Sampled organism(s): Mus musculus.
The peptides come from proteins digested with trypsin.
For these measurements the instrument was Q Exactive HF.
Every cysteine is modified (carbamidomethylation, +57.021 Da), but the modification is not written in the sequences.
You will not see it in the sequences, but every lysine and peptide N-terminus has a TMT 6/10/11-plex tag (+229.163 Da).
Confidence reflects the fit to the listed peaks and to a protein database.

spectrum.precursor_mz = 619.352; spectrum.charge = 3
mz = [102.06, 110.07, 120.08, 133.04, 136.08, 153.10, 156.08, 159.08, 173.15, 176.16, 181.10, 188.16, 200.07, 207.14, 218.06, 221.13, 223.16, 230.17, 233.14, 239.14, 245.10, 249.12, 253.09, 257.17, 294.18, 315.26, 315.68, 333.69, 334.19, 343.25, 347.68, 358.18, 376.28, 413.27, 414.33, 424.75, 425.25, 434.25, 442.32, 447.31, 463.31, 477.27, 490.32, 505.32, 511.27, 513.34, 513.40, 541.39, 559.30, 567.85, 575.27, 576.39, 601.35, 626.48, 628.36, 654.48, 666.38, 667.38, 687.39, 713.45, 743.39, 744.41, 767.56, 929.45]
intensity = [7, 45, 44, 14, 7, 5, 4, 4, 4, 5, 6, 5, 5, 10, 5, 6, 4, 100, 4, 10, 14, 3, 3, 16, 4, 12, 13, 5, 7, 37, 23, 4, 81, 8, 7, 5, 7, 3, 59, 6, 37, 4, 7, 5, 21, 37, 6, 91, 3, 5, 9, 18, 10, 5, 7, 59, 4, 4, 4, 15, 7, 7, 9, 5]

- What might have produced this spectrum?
  LVVLLCGEDDHK, very strong

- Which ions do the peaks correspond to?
  Imm-E 102.06; Imm-H 110.07; Imm-C(cam) 133.04; int. CG 218.06; whole tag 230.17; int. DH 253.09; y2++ 257.17; a1+ 315.26; b1+ 343.25; y1+ 376.28; a2+ 414.33; b2+ 442.32; y2+ 513.34; a3+ 513.40; b3+ 541.39; a4+ 626.48; y3+ 628.36; b4+ 654.48; y4+ 743.39; b5+ 767.56; y6+ 929.45

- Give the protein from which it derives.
  Protein unc-45 homolog B (Unc45b, Q8CGY6), residues 808 to 819.

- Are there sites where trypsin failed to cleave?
  Missed cleavages: none.

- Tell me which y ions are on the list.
  y1, y2, y3, y4 and y6.

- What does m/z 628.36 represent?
  mz=628.36; ion=y3+; description=the last 3 residues (DHK), charge 1+